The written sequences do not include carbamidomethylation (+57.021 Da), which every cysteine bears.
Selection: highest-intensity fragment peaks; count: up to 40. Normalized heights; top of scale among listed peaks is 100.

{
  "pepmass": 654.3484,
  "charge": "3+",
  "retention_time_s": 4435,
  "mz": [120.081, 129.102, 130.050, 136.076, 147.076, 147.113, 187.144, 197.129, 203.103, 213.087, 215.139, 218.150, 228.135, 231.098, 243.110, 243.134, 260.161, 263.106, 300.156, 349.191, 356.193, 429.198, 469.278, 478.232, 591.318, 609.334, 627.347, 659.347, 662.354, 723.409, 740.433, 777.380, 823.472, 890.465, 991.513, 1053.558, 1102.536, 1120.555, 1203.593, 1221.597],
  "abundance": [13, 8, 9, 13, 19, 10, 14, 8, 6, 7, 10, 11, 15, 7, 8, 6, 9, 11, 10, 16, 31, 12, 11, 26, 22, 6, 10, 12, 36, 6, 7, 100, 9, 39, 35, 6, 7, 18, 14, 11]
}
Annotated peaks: y1-H2O at 129.102, y1 at 147.113, TL-CO internal at 187.144, TL-H2O internal at 197.129, TE-CO internal at 203.103, TE-H2O internal at 213.087, TL internal at 215.139, y2 at 218.150, b2 at 228.135, TE internal at 231.098, NQ internal at 243.110, IE internal at 243.134, LDA internal at 300.156, y3 at 349.191, b3 at 356.193, DAIE internal at 429.198, b4 at 469.278, y4 at 478.232, y5 at 591.318, b6-H2O at 609.334, b6 at 627.347, y6 at 662.354, b7-NH3 at 723.409, b7 at 740.433, y7 at 777.380, b8-H2O at 823.472, y8 at 890.465, y9 at 991.513, b10-H2O at 1053.558, y10-H2O at 1102.536, y10 at 1120.555, y11-H2O at 1203.593, y11 at 1221.597
Peptide call: LNQIGTLTETLDAIEMAK - firm
Mods: none; Mass error: +2.4 ppm; Backbone bonds with an ion: 15 of 17

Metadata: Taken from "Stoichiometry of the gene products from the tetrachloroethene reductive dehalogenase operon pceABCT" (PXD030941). Proteins were digested with trypsin. Measured on Orbitrap Exploris 480.